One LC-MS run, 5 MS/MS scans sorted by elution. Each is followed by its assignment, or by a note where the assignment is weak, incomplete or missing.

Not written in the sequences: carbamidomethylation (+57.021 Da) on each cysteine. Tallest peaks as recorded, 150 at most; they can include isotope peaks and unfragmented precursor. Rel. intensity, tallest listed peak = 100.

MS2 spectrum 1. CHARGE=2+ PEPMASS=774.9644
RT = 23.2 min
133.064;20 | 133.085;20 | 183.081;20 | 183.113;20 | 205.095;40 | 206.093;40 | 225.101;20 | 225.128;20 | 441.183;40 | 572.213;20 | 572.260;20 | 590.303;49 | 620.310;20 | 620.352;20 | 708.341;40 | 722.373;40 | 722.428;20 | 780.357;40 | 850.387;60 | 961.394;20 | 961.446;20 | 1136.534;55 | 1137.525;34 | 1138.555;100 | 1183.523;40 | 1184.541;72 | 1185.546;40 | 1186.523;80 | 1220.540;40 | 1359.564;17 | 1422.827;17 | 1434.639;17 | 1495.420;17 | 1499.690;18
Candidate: none found

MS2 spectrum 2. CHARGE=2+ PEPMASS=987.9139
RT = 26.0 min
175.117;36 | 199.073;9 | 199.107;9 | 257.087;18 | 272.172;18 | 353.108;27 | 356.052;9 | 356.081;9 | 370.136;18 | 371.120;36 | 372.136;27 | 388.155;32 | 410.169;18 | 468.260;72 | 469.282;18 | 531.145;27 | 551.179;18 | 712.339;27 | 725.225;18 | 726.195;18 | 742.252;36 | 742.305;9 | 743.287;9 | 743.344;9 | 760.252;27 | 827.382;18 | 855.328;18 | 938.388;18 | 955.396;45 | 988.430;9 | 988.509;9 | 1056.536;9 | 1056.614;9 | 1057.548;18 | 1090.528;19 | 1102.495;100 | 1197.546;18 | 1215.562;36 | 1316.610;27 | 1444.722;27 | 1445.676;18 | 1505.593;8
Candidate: no confident match

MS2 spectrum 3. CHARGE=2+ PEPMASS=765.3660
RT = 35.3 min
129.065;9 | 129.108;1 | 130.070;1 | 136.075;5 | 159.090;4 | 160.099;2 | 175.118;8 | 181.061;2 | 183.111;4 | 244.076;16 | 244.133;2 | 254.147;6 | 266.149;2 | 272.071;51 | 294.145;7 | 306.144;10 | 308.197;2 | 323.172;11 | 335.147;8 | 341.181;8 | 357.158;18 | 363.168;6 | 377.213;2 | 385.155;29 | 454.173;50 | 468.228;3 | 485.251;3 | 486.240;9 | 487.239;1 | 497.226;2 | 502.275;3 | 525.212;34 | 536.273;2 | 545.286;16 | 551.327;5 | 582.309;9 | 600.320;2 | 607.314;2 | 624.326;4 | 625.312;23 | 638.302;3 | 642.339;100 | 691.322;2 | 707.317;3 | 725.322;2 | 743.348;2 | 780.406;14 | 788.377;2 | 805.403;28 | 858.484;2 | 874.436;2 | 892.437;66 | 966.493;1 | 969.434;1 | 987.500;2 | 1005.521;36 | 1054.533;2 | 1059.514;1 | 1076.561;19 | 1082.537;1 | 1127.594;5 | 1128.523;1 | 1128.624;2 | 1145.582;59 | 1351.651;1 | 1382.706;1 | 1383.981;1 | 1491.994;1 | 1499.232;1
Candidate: unassigned

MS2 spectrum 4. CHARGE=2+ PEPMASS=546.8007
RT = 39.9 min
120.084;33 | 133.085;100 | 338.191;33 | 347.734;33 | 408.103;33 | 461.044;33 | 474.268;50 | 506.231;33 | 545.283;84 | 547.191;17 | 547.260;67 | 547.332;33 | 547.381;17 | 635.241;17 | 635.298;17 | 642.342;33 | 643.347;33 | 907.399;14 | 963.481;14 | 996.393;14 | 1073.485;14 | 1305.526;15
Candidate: unknown

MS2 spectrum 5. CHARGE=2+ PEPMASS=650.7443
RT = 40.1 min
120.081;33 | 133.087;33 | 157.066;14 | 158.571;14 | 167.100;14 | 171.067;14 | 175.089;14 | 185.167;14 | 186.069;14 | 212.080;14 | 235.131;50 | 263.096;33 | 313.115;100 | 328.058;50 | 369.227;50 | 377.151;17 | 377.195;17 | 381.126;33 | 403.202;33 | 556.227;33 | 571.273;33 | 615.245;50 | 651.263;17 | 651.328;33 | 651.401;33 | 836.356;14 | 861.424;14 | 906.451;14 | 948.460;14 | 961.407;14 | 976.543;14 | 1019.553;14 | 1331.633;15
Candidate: none found

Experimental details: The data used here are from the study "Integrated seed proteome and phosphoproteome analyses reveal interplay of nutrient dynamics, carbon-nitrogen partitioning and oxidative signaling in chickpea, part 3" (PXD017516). The sample was taken from Cicer arietinum. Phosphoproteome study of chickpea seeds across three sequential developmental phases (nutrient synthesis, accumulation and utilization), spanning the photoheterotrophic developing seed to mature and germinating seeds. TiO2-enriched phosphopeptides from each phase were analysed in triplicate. Recorded for this sample: material: seed; extract: TiO2 phosphopeptide enrichment. The proteins had been digested by trypsin. Acquisition instrument: TripleTOF 6600.